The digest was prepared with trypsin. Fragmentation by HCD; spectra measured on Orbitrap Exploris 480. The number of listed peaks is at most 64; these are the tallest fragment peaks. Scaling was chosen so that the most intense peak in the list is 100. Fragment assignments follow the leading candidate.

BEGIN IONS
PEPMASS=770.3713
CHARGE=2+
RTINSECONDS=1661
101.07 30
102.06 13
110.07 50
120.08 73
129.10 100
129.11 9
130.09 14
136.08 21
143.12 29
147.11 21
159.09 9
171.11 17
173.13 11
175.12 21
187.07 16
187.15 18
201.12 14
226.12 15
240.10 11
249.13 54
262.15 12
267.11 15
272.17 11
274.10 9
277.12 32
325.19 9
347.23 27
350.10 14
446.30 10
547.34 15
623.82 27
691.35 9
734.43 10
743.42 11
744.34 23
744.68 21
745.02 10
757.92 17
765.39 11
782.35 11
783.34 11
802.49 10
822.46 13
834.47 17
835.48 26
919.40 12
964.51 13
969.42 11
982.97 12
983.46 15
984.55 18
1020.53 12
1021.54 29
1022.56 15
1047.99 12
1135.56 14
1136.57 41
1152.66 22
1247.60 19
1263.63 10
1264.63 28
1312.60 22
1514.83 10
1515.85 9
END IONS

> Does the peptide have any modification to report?
No.

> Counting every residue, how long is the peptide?
13 amino acid residues.

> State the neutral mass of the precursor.
Taking the proton mass 1.00728 off the m/z and then multiplying by 2 gives 1538.728 Da.

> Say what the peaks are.
* 147.11 = y1+ +K
* 347.23 = y3+ +TV
* 446.30 = y4+ +V
* 547.34 = y5+ +T
* 834.47 = y7+ +TW
* 1020.53 = y9+ +GE
* 1135.56 = y10+ +D
* 1263.63 = y11+ +Q
* 277.12 = b2+ +FE
* 129.10 = y1-H2O+
* 130.09 = y1-NH3+
* 623.82 = y11-NH3++
* 249.13 = a2+
* 101.07 = immonium Q
* 102.06 = immonium E
* 120.08 = immonium F
* 159.09 = immonium W

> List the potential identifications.
FEQDGETWTVTVK - 0.99

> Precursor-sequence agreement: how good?
With a calculated m/z of 770.3699, the error comes to +1.8 ppm.

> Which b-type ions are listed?
b2.